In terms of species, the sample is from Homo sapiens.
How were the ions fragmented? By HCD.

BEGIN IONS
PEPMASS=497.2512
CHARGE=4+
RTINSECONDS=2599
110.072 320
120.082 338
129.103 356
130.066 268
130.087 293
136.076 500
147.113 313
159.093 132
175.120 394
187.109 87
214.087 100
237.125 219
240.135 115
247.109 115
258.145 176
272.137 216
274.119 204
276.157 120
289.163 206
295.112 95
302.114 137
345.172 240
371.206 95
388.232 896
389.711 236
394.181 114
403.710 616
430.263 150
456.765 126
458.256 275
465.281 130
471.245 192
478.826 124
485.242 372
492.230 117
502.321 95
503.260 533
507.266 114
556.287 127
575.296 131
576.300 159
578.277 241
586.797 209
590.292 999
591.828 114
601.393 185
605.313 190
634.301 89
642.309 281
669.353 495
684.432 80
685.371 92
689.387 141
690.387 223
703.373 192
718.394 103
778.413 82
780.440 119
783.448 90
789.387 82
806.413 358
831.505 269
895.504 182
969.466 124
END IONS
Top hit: RMGLPNHYWQLSDVNR, probability 0.99
PTMs: none; Precursor error: +3.4 ppm; Intensity explained: 54%; Backbone bonds with an ion: 12 of 15; From protein: Phosphatidylinositol-3-phosphate phosphatase MTMR7 (MTMR7, Q9Y216); Position in protein: 138-153; Observed mass: 1984.976 Da; Order not shown by the fragments: R1-G3, P5-N6
Labelled peaks:
110.072,immonium H
136.076,immonium Y
159.093,immonium W
175.120,y1
272.137,y2-NH3
289.163,y2
345.172,b3
371.206,y3-NH3
388.232,y3
403.710,b7^2+
430.263,a4
458.256,b4
485.242,b8^2+
503.260,y4
578.277,b9^2+
590.292,y5
642.309,b10^2+
669.353,b6
685.371,y6-H2O
703.373,y6
778.413,a7
789.387,b7-NH3
806.413,b7